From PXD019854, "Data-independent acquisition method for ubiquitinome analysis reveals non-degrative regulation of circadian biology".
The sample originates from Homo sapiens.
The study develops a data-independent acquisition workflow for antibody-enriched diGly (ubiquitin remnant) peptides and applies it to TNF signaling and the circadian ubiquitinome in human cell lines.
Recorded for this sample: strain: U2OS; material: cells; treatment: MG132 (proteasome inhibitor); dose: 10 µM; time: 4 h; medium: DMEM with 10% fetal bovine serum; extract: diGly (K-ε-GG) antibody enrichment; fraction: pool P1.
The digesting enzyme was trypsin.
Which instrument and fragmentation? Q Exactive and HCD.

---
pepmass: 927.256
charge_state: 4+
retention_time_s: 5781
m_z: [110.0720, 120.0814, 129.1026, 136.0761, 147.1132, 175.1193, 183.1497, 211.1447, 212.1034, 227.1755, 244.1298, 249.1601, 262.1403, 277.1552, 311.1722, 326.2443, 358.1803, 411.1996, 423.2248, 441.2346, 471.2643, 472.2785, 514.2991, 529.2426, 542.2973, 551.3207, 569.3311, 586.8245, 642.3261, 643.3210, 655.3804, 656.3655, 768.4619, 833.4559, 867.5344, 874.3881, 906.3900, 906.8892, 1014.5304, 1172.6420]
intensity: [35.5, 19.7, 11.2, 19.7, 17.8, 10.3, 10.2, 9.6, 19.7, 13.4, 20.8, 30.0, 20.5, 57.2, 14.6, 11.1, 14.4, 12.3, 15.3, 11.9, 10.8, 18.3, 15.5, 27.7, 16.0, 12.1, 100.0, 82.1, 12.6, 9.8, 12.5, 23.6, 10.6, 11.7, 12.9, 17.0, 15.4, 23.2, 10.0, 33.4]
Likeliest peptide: IYVPLM[Oxidation]LVNAADDPLVHESLLTIPK[GG]SLSEK[GG]R, probability 35%
Ions assigned: {"H immonium": 110.0720, "Y immonium": 136.0761, "y1": 175.1193, "a2": 249.1601, "b2": 277.1552, "int. PLM[Oxidation]": 358.1803, "int. PLM[Oxidation]L": 471.2643, "y8 2+": 586.8245, "y6": 833.4559, "y8": 1172.6420}